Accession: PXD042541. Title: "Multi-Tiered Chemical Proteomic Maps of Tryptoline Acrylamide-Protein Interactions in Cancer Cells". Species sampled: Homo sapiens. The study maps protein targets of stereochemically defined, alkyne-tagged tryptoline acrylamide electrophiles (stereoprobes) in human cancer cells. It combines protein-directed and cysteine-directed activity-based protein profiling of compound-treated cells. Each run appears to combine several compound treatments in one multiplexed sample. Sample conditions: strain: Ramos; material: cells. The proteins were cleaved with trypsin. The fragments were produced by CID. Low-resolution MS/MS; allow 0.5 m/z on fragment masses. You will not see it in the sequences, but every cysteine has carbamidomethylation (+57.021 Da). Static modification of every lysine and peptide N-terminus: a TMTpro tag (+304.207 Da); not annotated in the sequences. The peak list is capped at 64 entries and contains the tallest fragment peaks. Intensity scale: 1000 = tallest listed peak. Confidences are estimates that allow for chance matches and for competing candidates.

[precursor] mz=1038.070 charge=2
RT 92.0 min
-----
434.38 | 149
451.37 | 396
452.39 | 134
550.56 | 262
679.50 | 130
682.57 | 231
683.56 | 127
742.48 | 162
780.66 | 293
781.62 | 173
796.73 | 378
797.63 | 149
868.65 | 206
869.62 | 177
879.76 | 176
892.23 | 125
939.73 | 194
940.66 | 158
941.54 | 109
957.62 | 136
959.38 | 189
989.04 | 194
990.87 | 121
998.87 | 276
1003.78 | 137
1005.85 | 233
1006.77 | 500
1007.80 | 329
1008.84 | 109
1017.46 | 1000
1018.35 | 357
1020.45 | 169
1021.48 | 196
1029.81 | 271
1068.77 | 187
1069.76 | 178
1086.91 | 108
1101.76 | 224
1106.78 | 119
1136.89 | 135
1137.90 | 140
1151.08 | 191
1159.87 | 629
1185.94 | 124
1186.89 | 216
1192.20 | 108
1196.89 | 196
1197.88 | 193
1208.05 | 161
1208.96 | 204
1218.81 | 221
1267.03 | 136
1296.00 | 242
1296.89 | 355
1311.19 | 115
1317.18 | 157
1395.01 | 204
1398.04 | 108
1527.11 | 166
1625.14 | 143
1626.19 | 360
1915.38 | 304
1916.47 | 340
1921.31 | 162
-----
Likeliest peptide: ETFWAEQVTEVK
Conf.: 99%
Next best: n/a
Mods: only the fixed ones
Elemental formula: C83[13C]14H149N17[15N]4O28
Theoretical neutral mass: 2074.1232 Da
Share of listed intensity explained: 24%
Backbone bonds with an ion: 10 of 11
Observed mass: 2074.125 Da
Stretches of unproven order: T2-F3
Annotated peaks: 434.38 = b_1+; 451.37 = y_1+; 452.39 = y_1+ iso1; 550.56 = y_2+; 679.50 = y_3+; 682.57 = b_3+; 683.56 = b_3+ iso1; 780.66 = y_4+; 781.62 = y_4+ iso1; 868.65 = b_4+; 879.76 = y_5+; 939.73 = b_5+; 1007.80 = y_6+; 1008.84 = y_6+ iso1; 1068.77 = b_6+; 1136.89 = y_7+; 1196.89 = b_7+